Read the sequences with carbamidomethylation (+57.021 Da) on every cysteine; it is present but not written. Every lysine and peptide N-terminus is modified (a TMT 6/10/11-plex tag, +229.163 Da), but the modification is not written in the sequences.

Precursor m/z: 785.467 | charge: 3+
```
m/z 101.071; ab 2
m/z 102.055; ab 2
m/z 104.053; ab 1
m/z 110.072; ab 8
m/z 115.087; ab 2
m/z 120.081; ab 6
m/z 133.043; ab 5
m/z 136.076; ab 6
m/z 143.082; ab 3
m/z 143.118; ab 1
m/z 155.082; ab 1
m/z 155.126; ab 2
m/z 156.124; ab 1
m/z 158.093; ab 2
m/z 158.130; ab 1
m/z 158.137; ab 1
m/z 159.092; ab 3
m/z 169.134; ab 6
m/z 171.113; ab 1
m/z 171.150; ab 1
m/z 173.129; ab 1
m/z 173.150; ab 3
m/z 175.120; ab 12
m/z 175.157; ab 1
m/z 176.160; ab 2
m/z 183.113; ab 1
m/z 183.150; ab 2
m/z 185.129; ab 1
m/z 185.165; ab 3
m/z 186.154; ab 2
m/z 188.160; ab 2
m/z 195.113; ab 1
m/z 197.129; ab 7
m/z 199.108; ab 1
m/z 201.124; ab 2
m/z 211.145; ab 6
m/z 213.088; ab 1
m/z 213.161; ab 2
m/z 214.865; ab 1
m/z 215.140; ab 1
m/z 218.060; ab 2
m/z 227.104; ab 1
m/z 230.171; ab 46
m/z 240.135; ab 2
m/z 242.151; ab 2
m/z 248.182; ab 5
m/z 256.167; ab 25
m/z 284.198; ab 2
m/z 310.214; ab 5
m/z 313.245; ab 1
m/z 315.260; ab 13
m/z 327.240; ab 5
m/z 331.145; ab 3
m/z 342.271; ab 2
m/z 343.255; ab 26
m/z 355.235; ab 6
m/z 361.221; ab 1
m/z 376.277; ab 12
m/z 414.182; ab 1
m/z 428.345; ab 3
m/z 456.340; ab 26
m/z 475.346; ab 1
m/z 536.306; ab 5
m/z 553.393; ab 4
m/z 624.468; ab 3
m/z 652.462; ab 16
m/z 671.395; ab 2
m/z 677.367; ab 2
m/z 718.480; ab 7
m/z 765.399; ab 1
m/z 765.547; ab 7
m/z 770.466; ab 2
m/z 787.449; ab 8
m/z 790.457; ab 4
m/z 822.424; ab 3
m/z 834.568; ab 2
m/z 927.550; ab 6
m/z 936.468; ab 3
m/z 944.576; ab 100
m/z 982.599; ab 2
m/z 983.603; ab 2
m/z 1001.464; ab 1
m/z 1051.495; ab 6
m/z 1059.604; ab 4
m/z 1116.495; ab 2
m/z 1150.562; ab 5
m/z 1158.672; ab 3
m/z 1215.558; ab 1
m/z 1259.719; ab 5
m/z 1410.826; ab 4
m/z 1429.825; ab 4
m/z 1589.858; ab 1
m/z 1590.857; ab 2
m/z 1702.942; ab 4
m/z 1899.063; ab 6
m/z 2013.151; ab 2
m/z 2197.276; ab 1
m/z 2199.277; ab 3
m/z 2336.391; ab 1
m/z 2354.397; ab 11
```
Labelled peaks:
* 175.12 = y1
* 361.22 = y3
* 718.48 = y4
* 944.58 = y6
* 1059.60 = y7
* 1158.67 = y8
* 1259.72 = y9
* 1429.83 = y11
* 1589.86 = y12
* 1702.94 = y13
* 1899.06 = y15
* 343.26 = b1
* 456.34 = b2
* 553.39 = b3
* 652.46 = b4
* 765.55 = b5
* 982.60 = b7
* 1410.83 = b11
* 158.09 = y1-NH3
* 927.55 = y6-NH3
* 315.26 = a1
* 428.35 = a2
* 624.47 = a4
* 2354.40 = parent
* 143.12 = int(GL-CO)
* 169.13 = int(PV-CO)
* 171.11 = int(GL)
* 173.13 = int(TV-CO)
* 183.11 = int(TV-H2O)
* 183.15 = int(LP-CO)
* 185.17 = int(VL-CO)
* 197.13 = int(PV)
* 199.11 = int(PE-CO)
* 201.12 = int(TV)
* 211.15 = int(LP)
* 213.09 = int(DP)
* 213.16 = int(VL)
* 215.14 = int(LT)
* 218.06 = int(CG)
* 227.10 = int(PE)
* 310.21 = int(LPV)
* 331.15 = int(LCG)
* 671.40 = int(PEKS)
* 770.47 = int(PEKSV)
* 102.06 = imm E
* 133.04 = imm C(cam)
* 230.17 = whole tag
* 1590.86 = y12 13C
Call: ILPVLCGLTVDPEKSVR
Posterior probability: 99%
Molecular formula: C100[13C]8H186N24[15N]2O29S; Organism: Homo sapiens; Observed mass: 2353.379 Da

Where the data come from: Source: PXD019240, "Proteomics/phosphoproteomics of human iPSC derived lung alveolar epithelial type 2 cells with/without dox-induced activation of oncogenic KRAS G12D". Origin (species): Homo sapiens. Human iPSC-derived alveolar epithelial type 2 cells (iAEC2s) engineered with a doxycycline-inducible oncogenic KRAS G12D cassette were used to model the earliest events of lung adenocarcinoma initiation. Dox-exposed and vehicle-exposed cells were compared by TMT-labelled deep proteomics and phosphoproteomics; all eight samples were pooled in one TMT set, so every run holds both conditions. Sample details: strain: iPSC line with NKX2-1 GFP and SFTPC tdTomato reporters; material: iPSC-derived alveolar epithelial type 2 cells; genotype: doxycycline-inducible KRAS G12D in AAVS1; extract: whole proteome; tmt mix: doxycycline vs vehicle. Protease used: trypsin. Run on Q Exactive HF-X. Peaks come from MaxQuant's processed lists, in which most multiply charged fragments are given as 1+.